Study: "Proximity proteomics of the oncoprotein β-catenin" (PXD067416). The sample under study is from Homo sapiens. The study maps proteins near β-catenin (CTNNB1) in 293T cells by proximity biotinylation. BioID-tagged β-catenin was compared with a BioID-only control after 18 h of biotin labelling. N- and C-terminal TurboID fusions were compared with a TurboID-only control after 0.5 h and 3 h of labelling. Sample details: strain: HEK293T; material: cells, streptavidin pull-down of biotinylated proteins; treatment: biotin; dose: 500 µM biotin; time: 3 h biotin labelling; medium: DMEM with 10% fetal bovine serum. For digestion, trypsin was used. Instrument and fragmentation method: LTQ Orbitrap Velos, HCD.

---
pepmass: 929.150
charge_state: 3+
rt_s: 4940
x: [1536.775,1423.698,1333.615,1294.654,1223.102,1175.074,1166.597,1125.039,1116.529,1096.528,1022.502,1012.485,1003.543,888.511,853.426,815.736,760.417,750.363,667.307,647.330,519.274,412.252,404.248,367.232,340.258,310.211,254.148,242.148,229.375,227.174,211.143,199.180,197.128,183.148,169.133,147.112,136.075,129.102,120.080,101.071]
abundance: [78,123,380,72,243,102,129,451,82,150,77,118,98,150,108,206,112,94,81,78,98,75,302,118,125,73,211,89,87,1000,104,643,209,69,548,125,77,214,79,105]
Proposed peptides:
1. LILPVGPAGGNQMLEQYDKLQDGSIK via the M+1 peak (prob. 0.90)
PTMs: none
Matched intensity: 87%
Protein's organism: Homo sapiens
Neutral mass: 2784.428 Da (M+1 peak)
Order not fixed by the main ion series: P4-V5, P7-A8, G9-M13, G23-I25
Ions assigned: 101.071 -> imm(Q); 129.102 -> y_1-H2O; 136.075 -> imm(Y); 147.112 -> y_1; 169.133 -> internal-PV-CO; 183.148 -> internal-LP-CO; 197.128 -> internal-PV; 199.180 -> a_2; 211.143 -> internal-LP; 227.174 -> b_2; 242.148 -> internal-LQ; 254.148 -> internal-PVG; 310.211 -> internal-LPV; 340.258 -> b_3; 367.232 -> internal-LPVG; 404.248 -> y_4; 519.274 -> y_5; 647.330 -> y_6; 760.417 -> y_7; 815.736 -> y_23+++; 853.426 -> y_24+++; 888.511 -> y_8; 1003.543 -> y_9; 1012.485 -> y_18++; 1096.528 -> y_20++; 1116.529 -> y_21-NH3++; 1125.039 -> y_21++; 1166.597 -> y_10; 1223.102 -> y_23++; 1294.654 -> y_11; 1423.698 -> y_12; 1536.775 -> y_13